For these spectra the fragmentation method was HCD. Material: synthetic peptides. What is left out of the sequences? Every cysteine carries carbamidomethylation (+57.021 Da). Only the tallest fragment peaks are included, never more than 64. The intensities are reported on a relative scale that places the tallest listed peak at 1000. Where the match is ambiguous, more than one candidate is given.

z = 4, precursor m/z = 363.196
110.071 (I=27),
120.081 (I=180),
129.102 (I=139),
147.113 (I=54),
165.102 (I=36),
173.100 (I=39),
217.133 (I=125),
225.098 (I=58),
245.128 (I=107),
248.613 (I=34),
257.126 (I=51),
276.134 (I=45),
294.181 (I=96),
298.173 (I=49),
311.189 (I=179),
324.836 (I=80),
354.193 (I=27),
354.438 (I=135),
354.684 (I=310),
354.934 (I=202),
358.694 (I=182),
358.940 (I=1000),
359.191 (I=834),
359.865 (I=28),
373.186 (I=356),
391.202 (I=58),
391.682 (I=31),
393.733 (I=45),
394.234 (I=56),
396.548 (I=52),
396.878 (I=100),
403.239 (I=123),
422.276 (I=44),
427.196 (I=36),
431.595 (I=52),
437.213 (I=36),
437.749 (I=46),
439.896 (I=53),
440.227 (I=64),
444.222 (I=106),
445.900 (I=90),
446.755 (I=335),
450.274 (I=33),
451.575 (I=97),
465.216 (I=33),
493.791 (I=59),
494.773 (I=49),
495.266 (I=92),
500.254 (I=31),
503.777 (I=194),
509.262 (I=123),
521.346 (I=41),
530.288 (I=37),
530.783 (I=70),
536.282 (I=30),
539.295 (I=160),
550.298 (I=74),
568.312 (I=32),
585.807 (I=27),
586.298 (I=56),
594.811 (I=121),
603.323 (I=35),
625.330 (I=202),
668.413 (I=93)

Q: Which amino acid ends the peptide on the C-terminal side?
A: K, lysine.

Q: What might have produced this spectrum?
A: PFQANSHFVKFK, 99%

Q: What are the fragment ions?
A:
358.940	prec-NH3^4
359.191	prec-NH3^4 13C
373.186	b3
446.755	y7^2
503.777	y8^2
358.694	prec-H2O^4
120.081	imm F
539.295	y9^2
129.102	y1-H2O
217.133	a2
403.239	y6^2
594.811	y10-NH3^2
245.128	b2
444.222	b4
451.575	y11^3
294.181	y2
668.413	y5
495.266	y8-NH3^2
530.783	y9-NH3^2
225.098	int SH
147.113	y1
298.173	y7^3
494.773	y8-H2O^2
437.749	y7-H2O^2
276.134	int FQ
422.276	y3
521.346	y4
530.288	y9-H2O^2
427.196	b4-NH3
603.323	y10^2
465.216	b8^2
391.682	b7^2
359.865	y9^3
110.071	imm H

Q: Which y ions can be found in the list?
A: y1, y2, y3, y4, y5, y6, y7, y8, y9, y10 and y11.

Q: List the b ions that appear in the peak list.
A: b2, b3, b4, b7 and b8.